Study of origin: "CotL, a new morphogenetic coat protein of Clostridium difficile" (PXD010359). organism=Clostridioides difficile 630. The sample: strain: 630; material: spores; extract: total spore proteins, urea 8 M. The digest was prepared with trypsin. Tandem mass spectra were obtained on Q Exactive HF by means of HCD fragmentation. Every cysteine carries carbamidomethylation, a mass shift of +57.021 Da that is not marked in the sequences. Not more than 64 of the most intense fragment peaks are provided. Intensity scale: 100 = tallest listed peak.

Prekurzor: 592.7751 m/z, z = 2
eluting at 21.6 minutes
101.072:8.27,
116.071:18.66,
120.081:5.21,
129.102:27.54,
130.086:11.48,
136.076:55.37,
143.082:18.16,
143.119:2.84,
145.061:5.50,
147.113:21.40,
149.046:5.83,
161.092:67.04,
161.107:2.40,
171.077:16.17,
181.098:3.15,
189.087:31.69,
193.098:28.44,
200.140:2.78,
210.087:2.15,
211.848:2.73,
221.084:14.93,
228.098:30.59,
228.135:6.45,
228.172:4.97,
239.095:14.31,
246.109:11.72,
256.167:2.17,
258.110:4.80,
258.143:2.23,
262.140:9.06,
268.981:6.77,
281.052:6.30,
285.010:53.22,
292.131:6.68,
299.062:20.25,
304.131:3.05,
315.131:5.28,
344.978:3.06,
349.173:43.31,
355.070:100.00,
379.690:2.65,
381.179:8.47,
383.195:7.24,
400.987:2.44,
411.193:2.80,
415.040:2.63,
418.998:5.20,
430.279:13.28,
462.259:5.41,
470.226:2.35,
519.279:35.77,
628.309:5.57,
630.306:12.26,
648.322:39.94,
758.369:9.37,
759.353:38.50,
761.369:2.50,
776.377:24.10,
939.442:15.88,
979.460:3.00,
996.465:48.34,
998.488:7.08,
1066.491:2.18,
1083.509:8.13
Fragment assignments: 147.113 (y1) | 262.140 (y2) | 349.173 (y3) | 462.259 (y4) | 519.279 (y5) | 648.322 (y6) | 776.377 (y7) | 939.442 (y8) | 470.226 (y8++) | 996.465 (y9) | 189.087 (b2) | 246.109 (b3) | 129.102 (y1-H2O) | 130.086 (y1-NH3) | 630.306 (y6-H2O) | 758.369 (y7-H2O) | 759.353 (y7-NH3) | 379.690 (y7-H2O++) | 171.077 (b2-H2O) | 228.098 (b3-H2O) | 161.092 (a2) | 145.061 (internal-SG) | 258.110 (internal-QE) | 258.143 (internal-GIS) | 292.131 (internal-YQ) | 315.131 (internal-QEG) | 101.072 (Imm-Q) | 136.076 (Imm-Y)
Putative peptide: TSGYQEGISDK 99%
Mods: none
Molecular formula: C49H77N13O21
Calculated monoisotopic mass: 1183.5357 Da
Mass error: -0.0 ppm
Cleavages seen: 9 of 10
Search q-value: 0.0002
Protein: Membrane protein (CD630_34580, Q180V6)
Organism: Clostridioides difficile
Precursor neutral mass: 1183.536 Da